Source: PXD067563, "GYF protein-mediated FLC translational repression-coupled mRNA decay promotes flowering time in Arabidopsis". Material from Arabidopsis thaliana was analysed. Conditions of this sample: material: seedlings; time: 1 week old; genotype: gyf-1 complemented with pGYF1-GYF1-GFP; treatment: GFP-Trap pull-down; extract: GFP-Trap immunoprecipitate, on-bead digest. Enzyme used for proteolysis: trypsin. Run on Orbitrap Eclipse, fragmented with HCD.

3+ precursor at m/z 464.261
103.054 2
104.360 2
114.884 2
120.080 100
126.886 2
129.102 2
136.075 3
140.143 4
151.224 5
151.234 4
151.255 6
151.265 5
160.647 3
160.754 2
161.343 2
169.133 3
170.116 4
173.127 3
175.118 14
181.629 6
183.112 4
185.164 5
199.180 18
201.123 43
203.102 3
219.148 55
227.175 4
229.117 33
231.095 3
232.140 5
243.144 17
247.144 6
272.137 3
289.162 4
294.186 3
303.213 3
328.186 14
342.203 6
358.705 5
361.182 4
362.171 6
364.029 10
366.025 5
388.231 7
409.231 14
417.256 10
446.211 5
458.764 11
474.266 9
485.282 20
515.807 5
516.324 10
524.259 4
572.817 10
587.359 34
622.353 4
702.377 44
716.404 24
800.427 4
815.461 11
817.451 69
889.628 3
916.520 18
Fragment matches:
| m/z | ion |
|---|---|
| 120.080 | imm. F |
| 173.127 | int. VT-CO |
| 175.118 | y1+ |
| 183.112 | int. VT-H2O |
| 201.123 | int. VT |
| 203.102 | int. TE-CO |
| 219.148 | a2+ |
| 229.117 | int. DL |
| 231.095 | int. TE |
| 243.144 | int. NK |
| 247.144 | b2+ |
| 294.186 | y5++ |
| 303.213 | y2+ |
| 328.186 | int. VDL |
| 358.705 | y6++ |
| 362.171 | b3+ |
| 409.231 | y7++ |
| 417.256 | y3+ |
| 458.764 | y8++ |
| 516.324 | y4+ |
| 572.817 | y10++ |
| 587.359 | y5+ |
| 622.353 | y11++ |
| 716.404 | y6+ |
| 800.427 | y7-NH3+ |
| 817.451 | y7+ |
| 916.520 | y8+ |
Likeliest peptide: FVDLVTEAVNKR - 0.99
Chemical formula: C62H103N17O19
Intensity explained: 69%
Bonds covered: 11 of 11
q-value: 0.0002
Stretches of unproven order: none
Likely co-fragmented peptide: IIDLIEGR (2+, m/z 464.78): b2+ 227.175, y2+ 232.140, b3+ 342.203, y3+ 361.182, y4+ 474.266, y6+ 702.377, y7+ 815.461